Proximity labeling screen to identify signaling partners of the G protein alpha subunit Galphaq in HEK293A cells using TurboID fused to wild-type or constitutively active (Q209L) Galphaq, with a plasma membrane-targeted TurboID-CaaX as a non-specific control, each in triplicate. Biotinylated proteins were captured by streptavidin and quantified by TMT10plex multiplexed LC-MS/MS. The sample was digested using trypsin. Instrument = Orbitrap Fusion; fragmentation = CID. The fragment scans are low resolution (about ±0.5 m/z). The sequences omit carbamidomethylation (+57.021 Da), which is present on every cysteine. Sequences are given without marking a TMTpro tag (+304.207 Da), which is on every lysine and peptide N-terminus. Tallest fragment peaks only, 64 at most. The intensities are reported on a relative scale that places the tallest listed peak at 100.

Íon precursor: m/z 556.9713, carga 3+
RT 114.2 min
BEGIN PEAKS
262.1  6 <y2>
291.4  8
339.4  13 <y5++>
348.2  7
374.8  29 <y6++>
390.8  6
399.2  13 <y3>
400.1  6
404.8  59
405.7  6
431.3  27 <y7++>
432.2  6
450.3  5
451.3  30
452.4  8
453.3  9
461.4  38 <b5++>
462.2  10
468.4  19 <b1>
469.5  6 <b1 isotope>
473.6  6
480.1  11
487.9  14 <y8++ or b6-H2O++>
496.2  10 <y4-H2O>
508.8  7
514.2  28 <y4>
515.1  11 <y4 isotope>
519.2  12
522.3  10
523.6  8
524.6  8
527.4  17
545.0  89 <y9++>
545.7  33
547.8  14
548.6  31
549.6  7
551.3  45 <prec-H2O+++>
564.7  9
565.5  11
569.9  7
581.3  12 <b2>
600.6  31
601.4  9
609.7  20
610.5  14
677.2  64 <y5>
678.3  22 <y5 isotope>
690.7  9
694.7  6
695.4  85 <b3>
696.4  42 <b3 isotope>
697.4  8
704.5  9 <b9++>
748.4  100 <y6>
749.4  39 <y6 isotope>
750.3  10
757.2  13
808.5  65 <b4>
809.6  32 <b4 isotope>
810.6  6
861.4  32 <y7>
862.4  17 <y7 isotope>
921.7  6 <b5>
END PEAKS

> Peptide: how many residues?
Its length is 11 residues.

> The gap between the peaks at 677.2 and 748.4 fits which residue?
A residue mass of 71.0, that of alanine (A), matches the observed gap of 71.2.

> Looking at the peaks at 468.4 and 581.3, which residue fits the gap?
The difference is 112.9, which corresponds to leucine or isoleucine (L/I), residue mass 113.1.

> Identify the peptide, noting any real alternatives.
YINILAYDHSR
Confidence: 99%
Lower-ranked matches: none found

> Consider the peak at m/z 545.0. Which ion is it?
m/z 545.0 represents y9++, namely the last 9 residues (NILAYDHSR), charge 2+.